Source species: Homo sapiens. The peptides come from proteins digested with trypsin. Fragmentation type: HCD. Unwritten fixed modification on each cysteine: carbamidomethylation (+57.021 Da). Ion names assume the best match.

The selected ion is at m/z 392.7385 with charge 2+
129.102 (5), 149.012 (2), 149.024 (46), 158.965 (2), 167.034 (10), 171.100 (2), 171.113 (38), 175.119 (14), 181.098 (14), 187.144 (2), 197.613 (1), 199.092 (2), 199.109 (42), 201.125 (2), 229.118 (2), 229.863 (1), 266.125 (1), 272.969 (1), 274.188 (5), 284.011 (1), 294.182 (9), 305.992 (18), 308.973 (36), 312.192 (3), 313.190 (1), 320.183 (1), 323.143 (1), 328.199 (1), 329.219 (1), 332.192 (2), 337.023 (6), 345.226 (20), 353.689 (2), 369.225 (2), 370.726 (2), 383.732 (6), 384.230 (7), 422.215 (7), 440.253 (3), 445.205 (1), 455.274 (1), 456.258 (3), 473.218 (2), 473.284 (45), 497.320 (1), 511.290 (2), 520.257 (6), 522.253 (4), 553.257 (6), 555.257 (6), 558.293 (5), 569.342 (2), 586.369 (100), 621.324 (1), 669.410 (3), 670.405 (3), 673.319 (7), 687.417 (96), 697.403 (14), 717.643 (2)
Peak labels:
171.113,a2
175.119,y1
181.098,b2-H2O
199.109,b2
274.188,y2
294.182,b3-H2O
312.192,b3
313.190,int LQA
328.199,y3-NH3
345.226,y3
383.732,precursor-H2O^2
384.230,precursor-NH3^2
440.253,b4
455.274,y4-H2O
456.258,y4-NH3
473.284,y4
511.290,b5
569.342,y5-NH3
586.369,y5
669.410,y6-H2O
687.417,y6
Best hit: PTLQAVR, probability 0.99
Elemental formula: C34H61N11O10
Matched intensity: 65%
Backbone bonds with an ion: 6 of 6
From protein: Rho GTPase-activating protein 12 (ARHGAP12, Q8IWW6)
Protein positions: 638-644
Taxon: Homo sapiens
Precursor neutral mass: 783.462 Da